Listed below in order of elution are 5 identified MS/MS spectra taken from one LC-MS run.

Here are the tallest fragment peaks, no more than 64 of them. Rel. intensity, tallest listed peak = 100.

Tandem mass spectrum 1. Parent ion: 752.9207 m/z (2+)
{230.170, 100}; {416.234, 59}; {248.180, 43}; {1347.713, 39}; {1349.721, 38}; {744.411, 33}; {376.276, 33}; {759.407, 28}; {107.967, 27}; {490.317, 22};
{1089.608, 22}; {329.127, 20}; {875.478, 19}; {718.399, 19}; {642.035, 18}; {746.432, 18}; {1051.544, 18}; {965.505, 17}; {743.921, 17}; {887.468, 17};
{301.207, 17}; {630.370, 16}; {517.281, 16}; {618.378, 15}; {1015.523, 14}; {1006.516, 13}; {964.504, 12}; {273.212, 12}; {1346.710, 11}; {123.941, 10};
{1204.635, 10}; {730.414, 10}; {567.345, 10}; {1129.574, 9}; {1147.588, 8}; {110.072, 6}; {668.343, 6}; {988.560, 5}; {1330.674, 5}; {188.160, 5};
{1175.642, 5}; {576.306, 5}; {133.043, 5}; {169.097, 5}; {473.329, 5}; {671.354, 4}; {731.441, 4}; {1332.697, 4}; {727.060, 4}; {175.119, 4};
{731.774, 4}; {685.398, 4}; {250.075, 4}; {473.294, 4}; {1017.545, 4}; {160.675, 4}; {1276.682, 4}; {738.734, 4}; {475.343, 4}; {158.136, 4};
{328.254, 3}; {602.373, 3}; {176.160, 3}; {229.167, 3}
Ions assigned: y1 (376.276), y2 (490.317), y3 (618.378), y4 (746.432), y5 (875.478), y6 (988.560), y7 (1089.608), y8 (1204.635), b1 (301.207), b2 (416.234), b3 (517.281), b4 (630.370), b5 (759.407), b6 (887.468), b7 (1015.523), b8 (1129.574), y2-17 (473.294), a1 (273.212), a4 (602.373), precursor-18^2 (743.921), precursor-17^2 (744.411), tag ion (230.170)
First choice: [TMT6plex]-ADTLEQQNK[TMT6plex] (prob. 99%)
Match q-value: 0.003 | Measured neutral mass: 1503.827 Da | Order not fixed by the main ion series: none

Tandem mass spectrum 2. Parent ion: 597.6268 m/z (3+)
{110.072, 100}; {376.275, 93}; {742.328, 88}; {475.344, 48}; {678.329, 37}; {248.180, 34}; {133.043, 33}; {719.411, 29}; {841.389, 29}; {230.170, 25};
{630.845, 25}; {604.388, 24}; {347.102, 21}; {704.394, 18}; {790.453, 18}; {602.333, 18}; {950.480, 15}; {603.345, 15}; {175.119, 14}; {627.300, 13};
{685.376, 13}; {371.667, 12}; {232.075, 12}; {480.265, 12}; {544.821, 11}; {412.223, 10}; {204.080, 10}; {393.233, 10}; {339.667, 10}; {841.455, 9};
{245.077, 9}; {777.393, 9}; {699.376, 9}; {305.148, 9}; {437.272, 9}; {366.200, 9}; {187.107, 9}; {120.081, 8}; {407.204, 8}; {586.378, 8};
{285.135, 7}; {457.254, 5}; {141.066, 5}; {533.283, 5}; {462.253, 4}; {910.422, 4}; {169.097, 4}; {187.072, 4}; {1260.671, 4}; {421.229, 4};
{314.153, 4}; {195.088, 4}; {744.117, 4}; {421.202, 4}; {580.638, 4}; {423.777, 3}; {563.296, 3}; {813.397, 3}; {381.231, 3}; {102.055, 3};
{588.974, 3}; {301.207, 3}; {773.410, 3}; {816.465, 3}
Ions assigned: y1 (376.275), y2 (475.344), y3 (604.388), y4 (719.411), y5 (790.453), y6 (950.480), b1 (393.233), b2 (480.265), b3 (627.300), b4 (742.328), b5 (841.389), y3-18 (586.378), b2-18 (462.253), b4-64 (678.329), b5-64 (777.393), a5 (813.397), internal-C[Carbamidomethyl]AD (347.102), Imm-E (102.055), Imm-C(cam) (133.043), tag ion (230.170)
First choice: [TMT6plex]-YSM[Oxidation]DVC[Carbamidomethyl]ADEVK[TMT6plex] (prob. 99%)
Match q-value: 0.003 | Measured neutral mass: 1789.859 Da | Order not fixed by the main ion series: none

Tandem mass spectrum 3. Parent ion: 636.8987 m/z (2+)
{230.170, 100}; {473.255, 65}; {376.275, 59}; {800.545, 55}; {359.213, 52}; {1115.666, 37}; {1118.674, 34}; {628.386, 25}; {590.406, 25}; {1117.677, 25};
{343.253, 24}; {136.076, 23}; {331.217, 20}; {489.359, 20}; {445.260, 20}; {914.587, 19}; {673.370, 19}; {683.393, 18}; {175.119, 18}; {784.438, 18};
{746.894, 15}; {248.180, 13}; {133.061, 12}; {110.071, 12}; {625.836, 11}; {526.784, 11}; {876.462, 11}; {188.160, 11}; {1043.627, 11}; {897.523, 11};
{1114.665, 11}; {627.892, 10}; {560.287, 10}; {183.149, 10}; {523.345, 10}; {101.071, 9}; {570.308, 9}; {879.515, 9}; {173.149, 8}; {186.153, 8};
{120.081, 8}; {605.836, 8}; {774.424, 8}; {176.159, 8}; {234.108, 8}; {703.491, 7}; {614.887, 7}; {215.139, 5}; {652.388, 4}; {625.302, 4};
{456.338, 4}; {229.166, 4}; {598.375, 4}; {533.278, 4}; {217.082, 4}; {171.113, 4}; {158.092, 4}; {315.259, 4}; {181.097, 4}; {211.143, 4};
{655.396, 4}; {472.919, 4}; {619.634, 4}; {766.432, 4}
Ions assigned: y1 (376.275), y2 (489.359), y3 (590.406), y4 (703.491), y5 (800.545), y6 (914.587), b1 (359.213), b2 (473.255), b3 (570.308), b4 (683.393), b5 (784.438), b6 (897.523), b5-18 (766.432), b6-18 (879.515), a1 (331.217), a2 (445.260), a4 (655.396), precursor-18^2 (627.892), precursor-17^2 (628.386), internal-PL-28 (183.149), internal-PL (211.143), internal-LT (215.139), tag ion (230.170)
First choice: [TMT6plex]-ENPLTIK[TMT6plex] (prob. 98%)
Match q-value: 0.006 | Measured neutral mass: 1271.783 Da | Order not fixed by the main ion series: none

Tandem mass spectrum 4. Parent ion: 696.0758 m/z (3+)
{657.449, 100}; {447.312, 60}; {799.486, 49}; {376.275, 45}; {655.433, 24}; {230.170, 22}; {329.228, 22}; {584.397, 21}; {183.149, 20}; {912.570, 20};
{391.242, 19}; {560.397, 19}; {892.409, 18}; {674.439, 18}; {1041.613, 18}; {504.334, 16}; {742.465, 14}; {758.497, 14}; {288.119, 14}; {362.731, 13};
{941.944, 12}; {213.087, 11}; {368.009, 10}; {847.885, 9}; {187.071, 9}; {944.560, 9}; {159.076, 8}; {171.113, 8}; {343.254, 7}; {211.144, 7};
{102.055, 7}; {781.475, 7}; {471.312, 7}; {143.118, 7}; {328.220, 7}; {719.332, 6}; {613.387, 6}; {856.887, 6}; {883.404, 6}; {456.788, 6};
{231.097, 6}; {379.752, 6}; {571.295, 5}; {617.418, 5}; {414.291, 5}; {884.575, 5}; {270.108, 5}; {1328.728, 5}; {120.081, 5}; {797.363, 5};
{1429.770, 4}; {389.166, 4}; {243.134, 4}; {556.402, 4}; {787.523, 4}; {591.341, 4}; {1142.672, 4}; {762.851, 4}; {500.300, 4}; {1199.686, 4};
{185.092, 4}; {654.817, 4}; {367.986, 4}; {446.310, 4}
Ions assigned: y1 (376.275), y2 (447.312), y3 (560.397), y4 (657.449), y4^2 (329.228), y5 (758.497), y5^2 (379.752), y7 (944.560), b1 (343.254), b2 (414.291), b3 (471.312), b4 (584.397), b5 (655.433), b6 (742.465), b7 (799.486), b8 (912.570), b9 (1041.613), b11 (1199.686), b12 (1328.728), b13 (1429.770), b7-18 (781.475), a4 (556.402), a8 (884.575), internal-GL-28 (143.118), internal-AS (159.076), internal-GL (171.113), internal-PI-28 (183.149), internal-GE (187.071), internal-PI (211.144), internal-ET-18 (213.087), internal-ET (231.097), internal-LE (243.134), internal-ETG-18 (270.108), internal-ETG (288.119), internal-TGET (389.166), Imm-E (102.055), tag ion (230.170)
First choice: [TMT6plex]-IAGLASGLETGETPIAK[TMT6plex] (prob. 99%)
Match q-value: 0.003 | Measured neutral mass: 2085.206 Da | Order not fixed by the main ion series: none

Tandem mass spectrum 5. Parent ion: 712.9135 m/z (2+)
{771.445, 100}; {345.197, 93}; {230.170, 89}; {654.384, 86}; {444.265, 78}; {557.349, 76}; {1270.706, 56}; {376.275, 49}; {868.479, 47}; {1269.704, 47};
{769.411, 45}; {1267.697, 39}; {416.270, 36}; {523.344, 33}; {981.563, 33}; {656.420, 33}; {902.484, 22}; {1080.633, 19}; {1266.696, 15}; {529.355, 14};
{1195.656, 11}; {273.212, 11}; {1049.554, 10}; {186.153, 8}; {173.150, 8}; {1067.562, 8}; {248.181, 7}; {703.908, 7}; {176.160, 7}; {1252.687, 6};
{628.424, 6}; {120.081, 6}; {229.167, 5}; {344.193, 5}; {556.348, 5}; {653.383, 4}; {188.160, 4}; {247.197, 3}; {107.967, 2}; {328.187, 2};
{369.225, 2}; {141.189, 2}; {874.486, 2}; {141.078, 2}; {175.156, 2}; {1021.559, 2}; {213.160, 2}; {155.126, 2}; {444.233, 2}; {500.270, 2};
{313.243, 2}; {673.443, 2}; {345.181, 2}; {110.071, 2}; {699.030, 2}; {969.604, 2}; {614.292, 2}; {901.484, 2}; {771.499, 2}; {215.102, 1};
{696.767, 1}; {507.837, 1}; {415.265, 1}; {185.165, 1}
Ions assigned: y1 (376.275), y2 (523.344), y3 (654.384), y4 (769.411), y5 (868.479), y6 (981.563), y7 (1080.633), b1 (345.197), b2 (444.265), b3 (557.349), b4 (656.420), b5 (771.445), b6 (902.484), b7 (1049.554), a2 (416.270), a3 (529.355), a4 (628.424), a6 (874.486), a7 (1021.559), precursor-18^2 (703.908), internal-VI-28 (185.165), internal-VI (213.160), internal-VD (215.102), internal-IVD (328.187), Imm-F (120.081), tag ion (230.170)
First choice: [TMT6plex]-DVIVDMFK[TMT6plex] (prob. 98%)
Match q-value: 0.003 | Measured neutral mass: 1423.812 Da | Order not fixed by the main ion series: none

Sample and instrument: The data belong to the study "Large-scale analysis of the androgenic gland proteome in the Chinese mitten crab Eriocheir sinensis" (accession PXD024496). The sample material stems from Eriocheir sinensis. Androgenic glands ground in liquid nitrogen, sonicated in lysis buffer, proteins digested; peptides likely fractionated and analysed by LC-MS/MS on a Q Exactive HF. Sample details: material: androgenic gland. Protease used: trypsin. Tandem mass spectra were obtained on Q Exactive HF by means of HCD fragmentation.